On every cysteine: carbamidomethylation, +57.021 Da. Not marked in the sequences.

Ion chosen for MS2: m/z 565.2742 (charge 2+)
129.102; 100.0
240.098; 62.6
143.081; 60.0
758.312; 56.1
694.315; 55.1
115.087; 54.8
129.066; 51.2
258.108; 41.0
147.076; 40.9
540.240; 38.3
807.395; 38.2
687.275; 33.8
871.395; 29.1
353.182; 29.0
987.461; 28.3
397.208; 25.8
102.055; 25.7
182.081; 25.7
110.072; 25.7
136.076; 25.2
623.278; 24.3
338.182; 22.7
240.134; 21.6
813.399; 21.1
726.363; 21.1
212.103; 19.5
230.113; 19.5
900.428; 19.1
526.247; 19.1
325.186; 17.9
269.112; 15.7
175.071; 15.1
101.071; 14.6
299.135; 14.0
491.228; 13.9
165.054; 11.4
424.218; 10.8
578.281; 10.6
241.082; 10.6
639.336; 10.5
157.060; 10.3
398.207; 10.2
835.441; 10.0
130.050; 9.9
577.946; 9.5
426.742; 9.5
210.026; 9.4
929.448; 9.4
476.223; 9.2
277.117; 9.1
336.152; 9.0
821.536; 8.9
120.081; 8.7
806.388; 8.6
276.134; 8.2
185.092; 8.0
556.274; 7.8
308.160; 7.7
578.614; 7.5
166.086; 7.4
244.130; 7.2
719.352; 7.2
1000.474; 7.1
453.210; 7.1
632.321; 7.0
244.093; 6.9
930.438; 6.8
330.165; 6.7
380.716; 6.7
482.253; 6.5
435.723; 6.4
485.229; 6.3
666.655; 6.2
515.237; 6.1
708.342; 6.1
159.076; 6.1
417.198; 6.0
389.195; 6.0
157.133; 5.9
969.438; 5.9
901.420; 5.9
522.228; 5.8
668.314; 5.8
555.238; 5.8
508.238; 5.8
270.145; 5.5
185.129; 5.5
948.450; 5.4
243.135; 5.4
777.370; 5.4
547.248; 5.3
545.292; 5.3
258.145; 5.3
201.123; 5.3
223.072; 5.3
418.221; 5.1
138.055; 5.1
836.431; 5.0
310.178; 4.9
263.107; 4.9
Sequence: AASSSSLEKSY [0.99]
Formula: C47H76N12O20; Theoretical neutral mass: 1128.5299 Da; Precursor error: +3.5 ppm; Explained intensity: 27%; Bond coverage: 9 of 10; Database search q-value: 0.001; Measured neutral mass: 1128.534 Da; Termini: one end was not made by the enzyme
Fragment matches:
* 102.055 = immonium E
* 115.087 = a2
* 136.076 = immonium Y
* 143.081 = b2
* 182.081 = y1
* 212.103 = b3-18
* 230.113 = b3
* 269.112 = y2
* 299.135 = b4-18
* 330.165 = internal SLE
* 397.208 = y3
* 417.198 = internal SSLE
* 485.229 = y9-18^2
* 508.238 = y4-18
* 526.247 = y4
* 639.336 = y5
* 726.363 = y6
* 813.399 = y7
* 900.428 = y8
* 948.450 = b10
* 987.461 = y9

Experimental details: This one is from Homo sapiens. Sample conditions: material: prefrontal cortex, sarkosyl-insoluble filament extract; clinical group: FTLD-TDP type C; extract: sarkosyl-insoluble, chymotrypsin digest; fraction: 1. Enzymatic digestion was performed using chymotrypsin. Instrument used: Q Exactive Plus. Fragmentation used: HCD.